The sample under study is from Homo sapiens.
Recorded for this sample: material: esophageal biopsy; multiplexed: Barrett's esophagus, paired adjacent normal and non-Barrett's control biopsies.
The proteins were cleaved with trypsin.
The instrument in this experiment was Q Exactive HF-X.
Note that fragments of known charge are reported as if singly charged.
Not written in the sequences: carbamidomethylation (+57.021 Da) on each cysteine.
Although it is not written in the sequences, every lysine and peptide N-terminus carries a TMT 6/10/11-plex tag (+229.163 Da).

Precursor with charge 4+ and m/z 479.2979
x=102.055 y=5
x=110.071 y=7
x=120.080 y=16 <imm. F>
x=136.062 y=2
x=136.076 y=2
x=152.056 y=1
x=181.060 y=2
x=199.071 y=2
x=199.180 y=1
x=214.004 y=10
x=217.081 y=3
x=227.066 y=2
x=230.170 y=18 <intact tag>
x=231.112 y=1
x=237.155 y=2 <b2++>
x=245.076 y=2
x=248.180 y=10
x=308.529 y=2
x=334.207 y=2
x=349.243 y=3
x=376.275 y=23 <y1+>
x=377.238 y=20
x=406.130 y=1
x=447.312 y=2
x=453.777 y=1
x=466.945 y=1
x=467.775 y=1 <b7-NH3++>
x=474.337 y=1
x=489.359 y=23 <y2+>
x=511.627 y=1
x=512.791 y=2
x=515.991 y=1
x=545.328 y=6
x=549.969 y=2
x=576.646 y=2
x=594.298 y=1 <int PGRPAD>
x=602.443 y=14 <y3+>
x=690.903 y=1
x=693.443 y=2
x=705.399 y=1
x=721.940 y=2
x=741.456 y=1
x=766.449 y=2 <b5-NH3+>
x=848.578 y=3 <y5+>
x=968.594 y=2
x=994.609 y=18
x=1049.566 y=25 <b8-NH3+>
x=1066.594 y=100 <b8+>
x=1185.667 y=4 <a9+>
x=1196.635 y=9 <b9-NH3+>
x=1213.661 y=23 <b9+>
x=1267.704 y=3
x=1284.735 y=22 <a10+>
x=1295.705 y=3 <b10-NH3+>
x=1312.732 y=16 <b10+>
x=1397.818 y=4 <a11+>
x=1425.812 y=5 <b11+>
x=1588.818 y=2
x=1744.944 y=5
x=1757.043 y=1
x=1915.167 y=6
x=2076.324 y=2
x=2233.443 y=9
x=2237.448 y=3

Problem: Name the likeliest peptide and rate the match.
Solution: SRPGRPADFVLLK (confidence 0.99)